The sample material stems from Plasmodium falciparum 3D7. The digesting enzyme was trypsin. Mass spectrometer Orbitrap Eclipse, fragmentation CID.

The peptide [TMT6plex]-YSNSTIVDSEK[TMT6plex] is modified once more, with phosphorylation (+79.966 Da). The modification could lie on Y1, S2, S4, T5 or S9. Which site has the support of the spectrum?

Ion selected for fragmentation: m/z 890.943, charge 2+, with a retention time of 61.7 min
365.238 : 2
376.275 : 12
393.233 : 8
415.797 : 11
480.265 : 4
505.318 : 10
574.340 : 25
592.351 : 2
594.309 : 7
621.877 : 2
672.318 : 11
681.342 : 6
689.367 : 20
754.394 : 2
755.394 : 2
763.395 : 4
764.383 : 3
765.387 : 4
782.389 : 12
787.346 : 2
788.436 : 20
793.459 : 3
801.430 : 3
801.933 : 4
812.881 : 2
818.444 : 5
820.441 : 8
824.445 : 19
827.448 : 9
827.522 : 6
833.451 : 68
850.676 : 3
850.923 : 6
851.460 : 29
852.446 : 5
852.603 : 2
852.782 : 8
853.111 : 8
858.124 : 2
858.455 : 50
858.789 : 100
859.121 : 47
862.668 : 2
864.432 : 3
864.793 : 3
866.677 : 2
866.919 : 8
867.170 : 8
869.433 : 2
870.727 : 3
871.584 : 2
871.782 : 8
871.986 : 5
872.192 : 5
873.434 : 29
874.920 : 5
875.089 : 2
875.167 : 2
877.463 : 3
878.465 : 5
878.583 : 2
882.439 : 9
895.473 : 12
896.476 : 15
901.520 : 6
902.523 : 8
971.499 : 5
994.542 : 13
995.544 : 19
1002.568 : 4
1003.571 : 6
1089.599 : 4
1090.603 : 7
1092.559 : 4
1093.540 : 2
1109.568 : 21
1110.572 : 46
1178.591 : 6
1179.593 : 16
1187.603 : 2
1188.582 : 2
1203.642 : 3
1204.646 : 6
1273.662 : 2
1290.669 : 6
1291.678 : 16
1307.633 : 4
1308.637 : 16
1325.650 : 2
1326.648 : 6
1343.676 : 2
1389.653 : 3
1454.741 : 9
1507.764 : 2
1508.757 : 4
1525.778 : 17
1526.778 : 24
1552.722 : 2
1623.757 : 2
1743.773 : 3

With the modification on S9 there is a fit to b6 at 895.473, b7 at 994.542 and b8 at 1109.568; with it on T5 there is not. On the basis of b6 at 895.473, b7 at 994.542 and b8 at 1109.568, the site that fits is S9, not S4. The modification must be on S9, not on S2, to fit b6 at 895.473, b7 at 994.542 and b8 at 1109.568. The location is S9: [TMT6plex]-YSNSTIVDS[Phospho]EK[TMT6plex].

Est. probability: 99%
What each peak is:
| m/z | ion |
|---|---|
| 376.275 | y1 |
| 505.318 | y2 |
| 672.318 | y3 |
| 787.346 | y4 |
| 393.233 | b1 |
| 480.265 | b2 |
| 594.309 | b3 |
| 681.342 | b4 |
| 782.389 | b5 |
| 895.473 | b6 |
| 994.542 | b7 |
| 1109.568 | b8 |
| 574.340 | y3-H3PO4 |
| 689.367 | y4-H3PO4 |
| 788.436 | y5-H3PO4 |
| 901.520 | y6-H3PO4 |
| 1002.568 | y7-H3PO4 |
| 1089.599 | y8-H3PO4 |
| 1203.642 | y9-H3PO4 |
| 1290.669 | y10-H3PO4 |
| 764.383 | b5-H2O |
| 877.463 | b6-H2O |
| 1178.591 | b9-H3PO4 |
| 1307.633 | b10-H3PO4 |
| 365.238 | a1 |
| 754.394 | a5 |